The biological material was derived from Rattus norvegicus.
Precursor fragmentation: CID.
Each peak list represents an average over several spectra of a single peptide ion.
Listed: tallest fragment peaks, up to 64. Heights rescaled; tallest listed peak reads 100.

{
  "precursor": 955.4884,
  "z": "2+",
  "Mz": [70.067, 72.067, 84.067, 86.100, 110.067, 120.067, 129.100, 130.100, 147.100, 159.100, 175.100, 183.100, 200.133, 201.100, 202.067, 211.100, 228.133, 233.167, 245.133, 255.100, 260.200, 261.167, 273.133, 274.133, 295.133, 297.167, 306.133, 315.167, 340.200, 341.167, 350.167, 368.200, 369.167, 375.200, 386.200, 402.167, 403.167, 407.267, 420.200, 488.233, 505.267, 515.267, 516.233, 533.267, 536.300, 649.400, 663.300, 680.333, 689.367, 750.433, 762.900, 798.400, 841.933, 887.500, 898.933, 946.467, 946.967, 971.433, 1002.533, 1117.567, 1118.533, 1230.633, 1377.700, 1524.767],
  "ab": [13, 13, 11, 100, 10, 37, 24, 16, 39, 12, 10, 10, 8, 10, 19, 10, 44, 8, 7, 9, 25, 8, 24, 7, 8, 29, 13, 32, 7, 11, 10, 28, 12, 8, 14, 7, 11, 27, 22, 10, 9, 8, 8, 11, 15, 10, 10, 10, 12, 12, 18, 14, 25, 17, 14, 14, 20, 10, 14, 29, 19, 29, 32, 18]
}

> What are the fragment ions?
260.200 [y2], 407.267 [y3], 536.300 [y4], 649.400 [y5], 750.433 [y6], 887.500 [y7], 1002.533 [y8], 1117.567 [y9], 1230.633 [y10], 1377.700 [y11], 689.367 [y11(2+)], 1524.767 [y12], 762.900 [y12(2+)], 798.400 [y13(2+)], 841.933 [y14(2+)], 898.933 [y15(2+)], 228.133 [b2], 315.167 [b3], 386.200 [b4], 533.267 [b5], 680.333 [b6], 129.100 [y1-H2O], 211.100 [b2-NH3], 297.167 [b3-H2O], 368.200 [b4-H2O], 369.167 [b4-NH3], 515.267 [b5-H2O], 516.233 [b5-NH3], 663.300 [b6-NH3], 200.133 [a2], 946.467 [parent-H2O(2+)], 946.967 [parent-NH3(2+)]

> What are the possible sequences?
1. INSAFFLDDHTLEFLK: secure

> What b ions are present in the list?
b2, b3, b4, b5 and b6.